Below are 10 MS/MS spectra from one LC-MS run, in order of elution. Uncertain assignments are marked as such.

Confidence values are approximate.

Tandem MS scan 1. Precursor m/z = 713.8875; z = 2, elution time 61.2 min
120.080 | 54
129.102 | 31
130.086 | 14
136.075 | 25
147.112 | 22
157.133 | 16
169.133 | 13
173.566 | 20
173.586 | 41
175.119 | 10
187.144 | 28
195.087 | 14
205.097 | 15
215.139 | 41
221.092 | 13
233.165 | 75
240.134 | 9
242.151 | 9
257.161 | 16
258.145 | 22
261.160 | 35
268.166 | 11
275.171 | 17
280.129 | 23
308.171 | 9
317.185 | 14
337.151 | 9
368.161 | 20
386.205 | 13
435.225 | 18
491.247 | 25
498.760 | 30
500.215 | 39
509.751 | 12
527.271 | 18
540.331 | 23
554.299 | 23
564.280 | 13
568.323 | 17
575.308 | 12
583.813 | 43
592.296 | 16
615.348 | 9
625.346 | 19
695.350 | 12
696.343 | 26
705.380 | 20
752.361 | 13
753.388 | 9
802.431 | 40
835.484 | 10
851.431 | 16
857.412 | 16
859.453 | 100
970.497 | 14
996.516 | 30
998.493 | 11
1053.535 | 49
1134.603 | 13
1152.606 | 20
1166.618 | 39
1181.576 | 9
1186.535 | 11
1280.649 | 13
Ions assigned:
147.112 → y1+ +K
275.171 → y2+ +Q
491.247 → y4+ +SE
592.296 → y5+ +T
705.380 → y6+ +L
802.431 → y7+ +P
859.453 → y8+ +G
996.516 → y9+ +H
498.760 → y9++
1053.535 → y10+ +G
527.271 → y10++
1166.618 → y11+ +L
583.813 → y11++
261.160 → b2+ +FI
568.323 → b5+ +LGH
625.346 → b6+ +G
835.484 → b8+ +PL
1152.606 → b11+ +TSE
129.102 → y1-H2O+
130.086 → y1-NH3+
257.161 → y2-H2O+
258.145 → y2-NH3+
386.205 → y3-H2O+
1134.603 → b11-H2O+
233.165 → a2+
540.331 → a5+
187.144 → LT-CO internal
195.087 → GH internal
215.139 → LT internal
268.166 → GPL internal
308.171 → LGH internal
120.080 → F immonium
Candidate sequences:
  FILGHGPLTSEQK (confident, 99%)
Chemical formula: C65H103N17O19
Precursor mass error: -0.8 ppm
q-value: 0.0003
Protein: Odorant-binding protein 1a (Obp1a, Q9D3H2)
Species: Mus musculus
Residues the ladder does not order: F1-I2, S10-E11

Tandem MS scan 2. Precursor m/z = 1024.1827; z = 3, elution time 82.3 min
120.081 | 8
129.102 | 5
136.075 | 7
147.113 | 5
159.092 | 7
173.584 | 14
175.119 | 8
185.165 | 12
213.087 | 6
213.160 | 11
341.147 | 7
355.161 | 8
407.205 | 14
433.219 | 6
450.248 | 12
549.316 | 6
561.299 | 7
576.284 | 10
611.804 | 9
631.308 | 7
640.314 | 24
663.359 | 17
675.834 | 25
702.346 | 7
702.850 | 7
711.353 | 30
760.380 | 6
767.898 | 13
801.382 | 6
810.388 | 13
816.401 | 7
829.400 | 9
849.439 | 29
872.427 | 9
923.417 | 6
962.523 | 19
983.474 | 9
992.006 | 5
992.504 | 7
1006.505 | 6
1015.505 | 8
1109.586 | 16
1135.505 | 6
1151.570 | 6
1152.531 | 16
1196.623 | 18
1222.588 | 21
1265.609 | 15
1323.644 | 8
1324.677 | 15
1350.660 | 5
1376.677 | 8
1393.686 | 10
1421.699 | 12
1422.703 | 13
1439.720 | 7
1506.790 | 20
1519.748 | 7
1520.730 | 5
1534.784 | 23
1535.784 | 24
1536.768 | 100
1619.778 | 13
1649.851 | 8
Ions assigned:
175.119 → y1+ +R
450.248 → y3+ +FQ
549.316 → y4+ +V
663.359 → y5+ +N
849.439 → y6+ +W
962.523 → y7+ +L
1109.586 → y8+ +F
1196.623 → y9+ +S
1324.677 → y10+ +Q
1439.720 → y11+ +D
1536.768 → y12+ +P
1649.851 → y13+ +L
407.205 → b3+ +SYR
829.400 → b9+
983.474 → b11+ +PG
1151.570 → b13+ +PA
576.284 → b13++
611.804 → b14++ +A
640.314 → b15++ +G
1350.660 → b16+ +A
675.834 → b16++
1421.699 → b17+ +A
711.353 → b17++
1534.784 → b18+ +L
767.898 → b18++
433.219 → y3-NH3+
1519.748 → y12-NH3+
760.380 → y12-NH3++
631.308 → b15-H2O++
702.346 → b17-H2O++
1506.790 → a18+
213.087 → PD internal
341.147 → PDQ internal
120.081 → F immonium
136.075 → Y immonium
159.092 → W immonium
702.850 → b17-H2O++ isotope
1422.703 → b17+ isotope
1535.784 → b18+ isotope
Candidate sequences:
  SYRPGPGGGPGPAAGAALPDQSFLWNVFQR (confident, 99%)
Chemical formula: C140H204N40O39
Precursor mass error: +1.7 ppm
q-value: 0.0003
Protein: Programmed cell death protein 6 (Pdcd6, P12815)
Species: Mus musculus
Residues the ladder does not order: S1-R3, P4-G9, P10-G11, P12-A13, F28-Q29

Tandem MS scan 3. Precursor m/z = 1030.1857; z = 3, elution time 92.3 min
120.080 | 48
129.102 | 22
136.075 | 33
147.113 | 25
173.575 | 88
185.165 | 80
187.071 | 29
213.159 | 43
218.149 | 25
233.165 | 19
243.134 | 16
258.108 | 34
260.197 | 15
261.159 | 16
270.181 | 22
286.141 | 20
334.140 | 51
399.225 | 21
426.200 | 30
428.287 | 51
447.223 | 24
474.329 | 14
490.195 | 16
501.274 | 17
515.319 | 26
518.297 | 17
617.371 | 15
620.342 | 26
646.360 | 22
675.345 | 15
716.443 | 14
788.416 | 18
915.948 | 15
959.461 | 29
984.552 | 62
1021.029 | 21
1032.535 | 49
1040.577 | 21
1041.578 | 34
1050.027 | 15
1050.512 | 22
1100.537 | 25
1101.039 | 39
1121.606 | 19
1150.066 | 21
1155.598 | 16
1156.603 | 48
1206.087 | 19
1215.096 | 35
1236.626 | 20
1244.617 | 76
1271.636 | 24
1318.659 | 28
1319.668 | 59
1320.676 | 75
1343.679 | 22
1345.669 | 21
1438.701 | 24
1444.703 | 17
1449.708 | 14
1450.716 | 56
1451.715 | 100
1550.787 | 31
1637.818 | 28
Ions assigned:
147.113 → y1+ +K
218.149 → y2+ +A
428.287 → y4+ +PL
515.319 → y5+ +S
646.360 → y6+ +M
984.552 → y9+ +PQI
1121.606 → y10+ +H
1236.626 → y11+ +D
1345.669 → y24++
1438.701 → y26++ +GE
213.159 → b2+ +LV
270.181 → b3+ +G
399.225 → b4+ +E
788.416 → b7+ +FLE
129.102 → y1-H2O+
185.165 → a2+
286.141 → VGE internal
334.140 → GEF internal
447.223 → GEFL internal
120.080 → F immonium
Candidate sequences:
  LVGEFLEVTCISPTFICDHPQIMSPLAK (probable, 90%)
Chemical formula: C140H222N32O40S3
Precursor mass error: -4.2 ppm
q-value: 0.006
Protein: Lysine--tRNA ligase (Kars1, Q99MN1)
Species: Mus musculus
Residues the ladder does not order: L1-V2, F5-E7, V8-C17, P20-I22, P25-L26

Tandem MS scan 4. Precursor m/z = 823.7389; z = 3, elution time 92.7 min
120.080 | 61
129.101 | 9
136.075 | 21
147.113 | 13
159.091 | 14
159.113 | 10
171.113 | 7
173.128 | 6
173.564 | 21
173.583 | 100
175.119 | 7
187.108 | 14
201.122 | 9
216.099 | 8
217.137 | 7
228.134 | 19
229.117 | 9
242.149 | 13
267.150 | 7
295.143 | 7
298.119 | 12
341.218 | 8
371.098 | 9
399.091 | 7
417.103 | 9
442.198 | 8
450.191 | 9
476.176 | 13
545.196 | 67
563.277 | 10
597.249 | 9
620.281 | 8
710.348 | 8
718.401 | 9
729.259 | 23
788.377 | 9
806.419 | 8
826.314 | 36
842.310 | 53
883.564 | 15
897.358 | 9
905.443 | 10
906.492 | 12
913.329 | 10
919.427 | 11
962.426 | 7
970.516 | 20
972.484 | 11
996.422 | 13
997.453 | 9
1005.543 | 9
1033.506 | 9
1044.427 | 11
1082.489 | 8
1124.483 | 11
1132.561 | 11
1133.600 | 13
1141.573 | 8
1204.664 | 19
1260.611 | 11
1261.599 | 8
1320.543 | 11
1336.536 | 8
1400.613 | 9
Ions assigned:
147.113 → y1+ +K
718.401 → y6+
996.422 → y8+ +C[Methylthio]E
1124.483 → y9+ +Q
228.134 → b3+ +AGV
341.218 → b4+ +L
905.443 → b9+
1132.561 → b11+ +LN
129.101 → y1-H2O+
136.075 → Y immonium
Candidate sequences:
  AGVLSQADYLNLVQC[Methylthio]ETLEDLK at M+1 (probable, 85%)
Chemical formula: C106H174N26O37S2
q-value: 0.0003
Protein: V-type proton ATPase subunit d 1 (Atp6v0d1, P51863)
Species: Mus musculus
Residues the ladder does not order: A1-V3, S5-Y9, L10-N11, L12-V13, C15-E16, T17-L21

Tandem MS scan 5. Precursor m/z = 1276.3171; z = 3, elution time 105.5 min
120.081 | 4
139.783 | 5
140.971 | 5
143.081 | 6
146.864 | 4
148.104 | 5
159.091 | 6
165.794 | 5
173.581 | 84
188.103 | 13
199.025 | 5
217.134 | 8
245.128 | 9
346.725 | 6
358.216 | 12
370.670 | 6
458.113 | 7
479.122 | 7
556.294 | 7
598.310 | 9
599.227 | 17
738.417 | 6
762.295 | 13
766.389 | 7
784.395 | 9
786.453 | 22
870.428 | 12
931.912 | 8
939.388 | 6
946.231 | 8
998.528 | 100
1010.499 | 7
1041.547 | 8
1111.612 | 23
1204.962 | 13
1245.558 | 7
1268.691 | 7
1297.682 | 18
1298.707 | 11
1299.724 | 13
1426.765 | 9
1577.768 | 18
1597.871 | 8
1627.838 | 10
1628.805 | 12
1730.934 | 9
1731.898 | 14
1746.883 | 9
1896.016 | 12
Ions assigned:
786.453 → y7+
998.528 → y9+ +PD
1111.612 → y10+ +L
1297.682 → y11+ +W
1426.765 → y12+ +Q[Deamidated]
1896.016 → y17+
1041.547 → y18++ +W
1627.838 → y28++
188.103 → a2+
358.216 → PFL internal
120.081 → F immonium
159.091 → W immonium
Candidate sequences:
  NTPFLYDLVMTHALEWPSLTAQ[Deamidated]WLPDVTRPEGK (possible, 40%)
  NTPFLYDLVMTHALEWPSLTAQWLPDVTRPEGK at M+1 (unlikely, 15%)

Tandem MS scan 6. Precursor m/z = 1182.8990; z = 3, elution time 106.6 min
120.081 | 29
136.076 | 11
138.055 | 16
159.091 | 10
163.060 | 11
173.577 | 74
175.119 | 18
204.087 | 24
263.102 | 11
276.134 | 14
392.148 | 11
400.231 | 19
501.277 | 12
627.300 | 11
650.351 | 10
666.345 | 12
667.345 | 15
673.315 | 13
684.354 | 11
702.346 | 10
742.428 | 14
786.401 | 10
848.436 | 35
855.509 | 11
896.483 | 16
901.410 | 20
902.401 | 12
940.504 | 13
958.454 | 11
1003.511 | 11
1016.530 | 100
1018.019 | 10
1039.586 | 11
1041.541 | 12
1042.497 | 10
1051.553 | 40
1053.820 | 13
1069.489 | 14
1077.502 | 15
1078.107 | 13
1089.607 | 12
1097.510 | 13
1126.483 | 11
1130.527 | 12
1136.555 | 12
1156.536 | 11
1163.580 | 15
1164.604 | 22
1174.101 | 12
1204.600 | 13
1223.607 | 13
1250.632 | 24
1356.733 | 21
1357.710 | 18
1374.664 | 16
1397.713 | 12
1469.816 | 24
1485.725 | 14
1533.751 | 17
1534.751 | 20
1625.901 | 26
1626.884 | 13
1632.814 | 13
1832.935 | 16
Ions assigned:
848.436 → y8+
1016.530 → y10+ +PA
1163.580 → y11+ +F
1250.632 → y12+ +S
1397.713 → y13+ +F
684.354 → b7+
666.345 → b7-H2O+
673.315 → PFWNQ internal
120.081 → F immonium
159.091 → W immonium
667.345 → b7-H2O+ isotope
Candidate sequences:
  LSGPESISENDPFWNQLFSFSFPAPTSSSELK at M+1 (possible, 60%)

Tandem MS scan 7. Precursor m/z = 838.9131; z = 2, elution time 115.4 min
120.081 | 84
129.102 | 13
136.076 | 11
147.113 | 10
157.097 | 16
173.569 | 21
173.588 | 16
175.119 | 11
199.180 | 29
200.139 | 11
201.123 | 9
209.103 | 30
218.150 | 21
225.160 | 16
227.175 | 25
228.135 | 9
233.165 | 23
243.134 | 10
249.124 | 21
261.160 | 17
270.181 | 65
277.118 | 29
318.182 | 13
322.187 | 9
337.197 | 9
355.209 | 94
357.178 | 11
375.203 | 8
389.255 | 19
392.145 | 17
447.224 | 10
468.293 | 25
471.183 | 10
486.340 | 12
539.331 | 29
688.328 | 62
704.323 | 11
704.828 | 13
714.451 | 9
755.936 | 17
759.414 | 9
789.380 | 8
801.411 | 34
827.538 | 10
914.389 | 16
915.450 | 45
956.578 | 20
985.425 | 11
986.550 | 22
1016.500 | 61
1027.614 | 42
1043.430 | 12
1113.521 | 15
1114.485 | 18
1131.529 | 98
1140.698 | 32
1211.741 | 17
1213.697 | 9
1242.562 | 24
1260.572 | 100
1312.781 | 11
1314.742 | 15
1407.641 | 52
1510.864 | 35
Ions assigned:
147.113 → y1+ +K
218.150 → y2+ +A
355.209 → y3+ +H
468.293 → y4+ +I
539.331 → y5+ +A
688.328 → y6+ +C[Methylthio]
801.411 → y7+ +L
915.450 → y8+ +N
1016.500 → y9+ +T
1131.529 → y10+ +D
1260.572 → y11+ +E
1407.641 → y12+ +F
704.323 → y12++
789.380 → y14++ +GL
157.097 → b2+ +VG
270.181 → b3+ +L
200.139 → y2-H2O+
201.123 → y2-NH3+
337.197 → y3-H2O+
1113.521 → y10-H2O+
1242.562 → y11-H2O+
129.102 → a2+
209.103 → HA internal
228.135 → NL internal
233.165 → LF-CO internal
249.124 → FE-CO internal
261.160 → LF internal
277.118 → FE internal
318.182 → GLF internal
322.187 → AIH internal
392.145 → FED internal
447.224 → GLFE internal
471.183 → C[Methylthio]AIH internal
120.081 → F immonium
704.828 → y12++ isotope
Candidate sequences:
  VGLFEDTNLC[Methylthio]AIHAK (confident, 99%)
Chemical formula: C73H117N19O22S2
Precursor mass error: +3.2 ppm
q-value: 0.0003
Residues the ladder does not order: none

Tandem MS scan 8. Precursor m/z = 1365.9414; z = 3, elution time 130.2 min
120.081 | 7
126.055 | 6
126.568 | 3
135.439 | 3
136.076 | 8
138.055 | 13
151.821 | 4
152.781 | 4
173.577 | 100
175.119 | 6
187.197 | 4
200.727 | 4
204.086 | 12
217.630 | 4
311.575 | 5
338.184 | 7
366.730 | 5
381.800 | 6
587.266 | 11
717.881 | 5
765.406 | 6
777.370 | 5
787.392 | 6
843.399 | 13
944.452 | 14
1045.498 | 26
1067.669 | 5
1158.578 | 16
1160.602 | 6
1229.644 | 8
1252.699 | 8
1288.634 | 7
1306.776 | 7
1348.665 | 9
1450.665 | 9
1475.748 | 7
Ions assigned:
175.119 → y1+ +R
338.184 → y2+ +Y
843.399 → y6+
944.452 → y7+ +T
1045.498 → y8+ +T
1158.578 → y9+ +L
1450.665 → y11+ +YE
587.266 → b5+
787.392 → b7+ +IS
120.081 → F immonium
136.076 → Y immonium
Candidate sequences:
  SLEQEISFDFGPSGEFAYLYSQC[Methylthio]YELTTNEYVYR at M+1 (probable, 90%)
Chemical formula: C186H260N40O61S2
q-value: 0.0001
Protein: Glucosidase 2 subunit beta (Prkcsh, O08795)
Species: Mus musculus
Residues the ladder does not order: S1-E5, I6-S7, F8-C23, Y24-E25, N29-V32

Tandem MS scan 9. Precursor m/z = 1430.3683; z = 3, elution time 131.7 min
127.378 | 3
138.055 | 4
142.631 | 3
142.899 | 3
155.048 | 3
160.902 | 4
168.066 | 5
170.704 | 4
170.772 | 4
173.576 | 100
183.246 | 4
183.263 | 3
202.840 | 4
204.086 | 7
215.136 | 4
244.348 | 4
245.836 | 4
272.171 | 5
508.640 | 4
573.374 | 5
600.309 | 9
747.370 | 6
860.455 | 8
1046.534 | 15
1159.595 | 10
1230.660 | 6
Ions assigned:
272.171 → y2+ +PR
600.309 → y5+ +AEQ
747.370 → y6+ +F
860.455 → y7+ +L
1046.534 → y9+ +GE
1159.595 → y10+ +I
1230.660 → y11+ +A
Candidate sequences:
  GLSQAFELDQQAFSVGLNQAIAFTGDAYDAIGELFAEQPR at M+1 (possible, 55%)

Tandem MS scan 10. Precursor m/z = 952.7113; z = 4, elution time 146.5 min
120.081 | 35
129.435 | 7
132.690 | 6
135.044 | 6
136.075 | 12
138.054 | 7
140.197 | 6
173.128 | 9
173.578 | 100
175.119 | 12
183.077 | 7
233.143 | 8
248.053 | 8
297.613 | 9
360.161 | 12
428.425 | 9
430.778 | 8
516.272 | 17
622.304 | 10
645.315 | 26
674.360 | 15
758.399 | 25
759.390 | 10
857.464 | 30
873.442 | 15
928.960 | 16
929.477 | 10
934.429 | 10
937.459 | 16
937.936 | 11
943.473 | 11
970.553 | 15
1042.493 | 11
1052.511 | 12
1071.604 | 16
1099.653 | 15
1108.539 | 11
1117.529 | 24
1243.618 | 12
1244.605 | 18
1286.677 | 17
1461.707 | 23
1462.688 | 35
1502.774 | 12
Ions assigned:
175.119 → y1+ +R
516.272 → y4+ +FHG
645.315 → y5+ +E
758.399 → y6+ +I
857.464 → y7+ +V
970.553 → y8+ +I
1071.604 → y9+ +T
1286.677 → y12+ +GGT
1502.774 → y14+ +SE
873.442 → y16++ +N[Deamidated]Q
937.936 → y17++ +E
1117.529 → y20++ +MDL
1243.618 → b11+
622.304 → b11++
1461.707 → b13+ +FA
928.960 → y17-H2O++
1108.539 → y20-H2O++
360.161 → IMD internal
120.081 → F immonium
Candidate sequences:
  NSLTFVHVTEDFAIMDLEN[Deamidated]QSEGGTTIVIEFHGR (unlikely, 30%)
  NSLTFVHVTEDFAIMDLENQSEGGTTIVIEFHGR at M+1 (unlikely, 30%)
  NSLTFVHVTEDFAIMDLENQ[Deamidated]SEGGTTIVIEFHGR (unlikely, 15%)

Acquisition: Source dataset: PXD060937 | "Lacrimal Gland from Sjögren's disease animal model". The sample under study is from Mus musculus. Enzymatic digestion was performed using trypsin. How were the spectra acquired? On Orbitrap Fusion ETD, using HCD.